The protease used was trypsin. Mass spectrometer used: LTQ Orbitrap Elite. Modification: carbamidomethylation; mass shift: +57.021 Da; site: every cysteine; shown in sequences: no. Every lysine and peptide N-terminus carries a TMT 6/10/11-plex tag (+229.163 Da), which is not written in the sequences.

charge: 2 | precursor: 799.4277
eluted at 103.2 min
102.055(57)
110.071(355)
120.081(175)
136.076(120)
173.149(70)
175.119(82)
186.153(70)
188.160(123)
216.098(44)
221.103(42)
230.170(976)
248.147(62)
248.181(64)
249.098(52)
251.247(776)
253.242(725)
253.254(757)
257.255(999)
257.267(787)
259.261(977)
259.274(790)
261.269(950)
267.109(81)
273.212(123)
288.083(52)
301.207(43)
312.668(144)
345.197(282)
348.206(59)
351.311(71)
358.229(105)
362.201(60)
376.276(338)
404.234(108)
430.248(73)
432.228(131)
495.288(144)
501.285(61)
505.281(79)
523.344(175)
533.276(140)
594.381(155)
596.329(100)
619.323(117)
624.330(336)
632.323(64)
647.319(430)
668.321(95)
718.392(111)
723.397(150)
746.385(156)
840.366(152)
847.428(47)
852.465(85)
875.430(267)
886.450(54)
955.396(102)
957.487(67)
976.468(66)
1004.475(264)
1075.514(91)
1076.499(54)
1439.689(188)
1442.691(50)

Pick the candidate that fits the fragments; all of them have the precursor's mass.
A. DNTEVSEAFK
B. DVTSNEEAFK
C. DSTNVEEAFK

Answer: C, DSTNVEEAFK. The matched b and y ions number 7 for A, 9 for B and 12 for C.

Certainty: 99%
Fragment matches: 230.17 -> intact tag, 647.32 -> b4, 376.28 -> y1, 345.20 -> b1, 875.43 -> b6, 1004.48 -> b7, 523.34 -> y2, 120.08 -> imm F, 746.39 -> b5, 594.38 -> y3, 533.28 -> b3, 432.23 -> b2, 619.32 -> a4, 718.39 -> a5, 404.23 -> a2, 1075.51 -> b8, 852.47 -> y5, 505.28 -> a3, 102.06 -> imm E